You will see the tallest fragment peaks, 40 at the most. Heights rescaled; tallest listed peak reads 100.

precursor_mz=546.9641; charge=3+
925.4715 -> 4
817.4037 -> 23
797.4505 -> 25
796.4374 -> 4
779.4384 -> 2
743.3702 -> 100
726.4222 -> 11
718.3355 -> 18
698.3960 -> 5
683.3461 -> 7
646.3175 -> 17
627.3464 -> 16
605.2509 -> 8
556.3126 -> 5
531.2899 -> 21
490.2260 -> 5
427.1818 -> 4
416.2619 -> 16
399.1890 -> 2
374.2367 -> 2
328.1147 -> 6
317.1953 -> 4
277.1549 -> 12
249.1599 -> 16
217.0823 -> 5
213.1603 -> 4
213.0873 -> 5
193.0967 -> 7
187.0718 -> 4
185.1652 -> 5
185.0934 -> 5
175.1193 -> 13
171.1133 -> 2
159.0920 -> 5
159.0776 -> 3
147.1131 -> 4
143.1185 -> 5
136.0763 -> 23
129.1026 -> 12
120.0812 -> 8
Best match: GLKGVDGVAVPDDVAAR
Probability: 0.99
Not ruled out: none
Modifications: none
Calculated monoisotopic mass: 1637.8737 Da
Explained intensity: 60%
Bond coverage: 10 of 16
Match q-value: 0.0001
Protein match: Phosphoribosylaminoimidazole-succinocarboxamide synthase (BJF96_g3707, A0A2J8C7T3)
Residues: 272-288
Organism: Verticillium dahliae
Peak annotations:
925.4715 -> 4 "?"
817.4037 -> 23 "?"
797.4505 -> 25 "b9"
796.4374 -> 4 "?"
779.4384 -> 2 "b9-18"
743.3702 -> 100 "y7"
726.4222 -> 11 "b8"
718.3355 -> 18 "?"
698.3960 -> 5 "?"
683.3461 -> 7 "?"
646.3175 -> 17 "y6"
627.3464 -> 16 "b7"
605.2509 -> 8 "?"
556.3126 -> 5 "?"
531.2899 -> 21 "y5"
490.2260 -> 5 "?"
427.1818 -> 4 "internal-VPDD"
416.2619 -> 16 "y4"
399.1890 -> 2 "?"
374.2367 -> 2 "?"
328.1147 -> 6 "internal-PDD"
317.1953 -> 4 "y3"
277.1549 -> 12 "b6-17^2"
249.1599 -> 16 "?"
217.0823 -> 5 "?"
213.1603 -> 4 "?"
213.0873 -> 5 "internal-PD"
193.0967 -> 7 "?"
187.0718 -> 4 "?"
185.1652 -> 5 "?"
185.0934 -> 5 "internal-PD-28"
175.1193 -> 13 "y1"
171.1133 -> 2 "b2"
159.0920 -> 5 "?"
159.0776 -> 3 "?"
147.1131 -> 4 "?"
143.1185 -> 5 "a2"
136.0763 -> 23 "?"
129.1026 -> 12 "?"
120.0812 -> 8 "?"

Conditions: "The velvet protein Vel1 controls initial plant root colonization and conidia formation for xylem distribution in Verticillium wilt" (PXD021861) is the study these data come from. In terms of species, the sample is from Verticillium dahliae JR2. Experimental condition: strain: JR2; material: mycelium; medium: potato dextrose medium; time: 72 h growth; extract: GFP-Trap affinity pull-down. Cleaved with trypsin. Acquisition was done on Q Exactive HF. These are deconvoluted peaks, so an ion of higher charge, the precursor included, can appear at its 1+ m/z.